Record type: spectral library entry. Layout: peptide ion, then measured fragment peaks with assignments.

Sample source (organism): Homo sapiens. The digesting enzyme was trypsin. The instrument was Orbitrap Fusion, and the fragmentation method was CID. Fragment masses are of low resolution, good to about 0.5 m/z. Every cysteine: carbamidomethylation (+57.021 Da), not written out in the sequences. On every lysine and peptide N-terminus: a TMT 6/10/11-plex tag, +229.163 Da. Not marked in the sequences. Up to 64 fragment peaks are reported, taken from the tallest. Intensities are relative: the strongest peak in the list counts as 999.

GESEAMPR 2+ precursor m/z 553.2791
175.24: 36 (y1) / 230.24: 46 / 255.20: 174 (y2-NH3) / 272.12: 60 (y2) / 287.18: 23 (b1) / 376.57: 28 / 388.35: 31 / 403.25: 24 (y3) /
416.28: 111 (b2) / 438.27: 32 / 454.06: 56 / 460.27: 26 / 473.64: 31 / 474.25: 490 (y4) / 475.19: 120 / 485.67: 36 /
487.95: 53 / 494.07: 34 / 499.81: 54 / 503.29: 65 (b3) / 504.53: 21 / 511.14: 29 / 515.22: 20 / 520.75: 225 /
521.80: 282 / 522.88: 26 / 526.79: 47 / 528.74: 23 / 529.97: 32 / 531.00: 23 / 531.99: 92 / 533.10: 37 /
535.53: 224 / 536.77: 44 / 537.49: 26 / 538.51: 70 / 541.25: 31 / 542.08: 35 / 544.11: 86 (p-H2O++) / 544.80: 999 /
545.80: 54 / 603.29: 26 (y5) / 604.31: 95 (a4) / 614.34: 27 (b4-H2O) / 632.27: 422 (b4) / 633.28: 51 (b4 13C) / 675.32: 22 (a5) / 685.24: 27 (b5-H2O) /
690.29: 149 (y6) / 691.42: 26 (y6 13C) / 703.22: 263 (b5) / 704.24: 50 (b5 13C) / 752.23: 37 / 806.31: 54 / 819.18: 22 / 834.40: 466 (b6) /
876.33: 77 / 931.08: 41 / 932.20: 24 / 947.12: 35 / 948.11: 155 / 949.08: 124 / 950.05: 138 / 951.27: 198
ID confidence: confident, 99%

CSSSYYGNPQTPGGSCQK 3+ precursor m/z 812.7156
327.22: 41 / 376.31: 34 / 481.88: 306 (y7++) / 532.32: 96 (y8++) / 533.52: 84 / 562.01: 82 / 566.28: 30 / 623.31: 27 /
627.41: 29 / 636.01: 200 (y10-H2O++) / 644.08: 39 / 645.05: 537 (y10++) / 651.40: 26 / 657.66: 218 / 664.59: 79 / 677.29: 26 /
678.75: 44 / 686.06: 30 / 687.53: 34 / 701.93: 32 (y11++) / 710.51: 25 / 715.25: 36 / 720.03: 36 / 722.01: 26 /
729.15: 163 (b11-H2O++ or b11-NH3++) / 730.45: 76 (y12++) / 737.99: 999 (b11++) / 751.21: 45 (y4) / 754.42: 29 / 759.28: 32 / 767.23: 47 / 768.41: 27 /
771.93: 66 / 777.41: 72 / 780.57: 610 / 785.15: 26 / 786.21: 67 / 790.96: 28 / 792.29: 68 / 794.75: 63 /
796.04: 64 / 801.18: 427 / 803.91: 33 / 865.24: 93 (y6) / 866.28: 34 (y6 13C) / 944.26: 34 / 961.43: 38 / 962.23: 560 (y7) /
963.37: 165 (y7 13C) / 977.40: 84 (b6) / 1034.15: 31 / 1063.25: 59 / 1065.19: 48 / 1066.15: 28 / 1122.22: 47 / 1123.43: 46 /
1148.16: 374 (b8) / 1149.15: 144 (b8 13C) / 1150.14: 43 / 1313.37: 30 / 1371.45: 25 / 1373.50: 31 (b10) / 1474.61: 82 (b11) / 1475.55: 45 (b11 13C)
ID confidence: confident, 99%